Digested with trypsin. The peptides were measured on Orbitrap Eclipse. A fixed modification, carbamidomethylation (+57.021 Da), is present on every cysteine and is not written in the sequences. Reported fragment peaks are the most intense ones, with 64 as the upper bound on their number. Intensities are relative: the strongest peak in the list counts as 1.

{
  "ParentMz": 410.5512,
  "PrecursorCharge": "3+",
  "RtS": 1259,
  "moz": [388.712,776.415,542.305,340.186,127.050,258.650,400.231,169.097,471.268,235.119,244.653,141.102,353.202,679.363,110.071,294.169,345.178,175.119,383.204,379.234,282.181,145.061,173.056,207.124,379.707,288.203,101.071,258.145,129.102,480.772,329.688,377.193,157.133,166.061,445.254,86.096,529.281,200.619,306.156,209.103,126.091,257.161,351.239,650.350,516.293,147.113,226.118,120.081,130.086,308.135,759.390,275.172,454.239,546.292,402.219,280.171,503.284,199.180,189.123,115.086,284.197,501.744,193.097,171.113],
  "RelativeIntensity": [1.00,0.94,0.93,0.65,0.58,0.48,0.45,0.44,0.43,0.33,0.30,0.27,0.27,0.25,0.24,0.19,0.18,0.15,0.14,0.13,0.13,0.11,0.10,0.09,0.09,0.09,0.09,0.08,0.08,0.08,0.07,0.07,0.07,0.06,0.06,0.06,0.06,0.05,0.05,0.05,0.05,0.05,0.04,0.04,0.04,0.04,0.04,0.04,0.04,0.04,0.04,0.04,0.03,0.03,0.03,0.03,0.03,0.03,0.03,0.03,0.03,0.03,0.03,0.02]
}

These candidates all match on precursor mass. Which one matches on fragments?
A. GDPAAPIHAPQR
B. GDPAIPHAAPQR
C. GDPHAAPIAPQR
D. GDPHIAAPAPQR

GDPAIPHAAPQR, choice B. b and y ions that find a matching peak: 8 for A, 12 for B, 7 for C and 7 for D.

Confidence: very strong, 99%
Interpreted peaks: y1 at 175.119, y3 at 400.231, y3++ at 200.619, y4 at 471.268, y5 at 542.305, y6 at 679.363, y6++ at 340.186, y7 at 776.415, y7++ at 388.712, y8++ at 445.254, y9++ at 480.772, y10+++ at 353.202, b2 at 173.056, y3-NH3 at 383.204, y4-NH3 at 454.239, a2 at 145.061, internal PA-CO at 141.102, internal PA at 169.097, internal PH-CO at 207.124, internal HA at 209.103, internal PQ at 226.118, internal PH at 235.119, internal PAI at 282.181, internal PHA at 306.156, internal PHAA at 377.193, internal PAIP at 379.234, internal PAIPH at 516.293, immonium L/I at 86.096, immonium Q at 101.071, immonium H at 110.071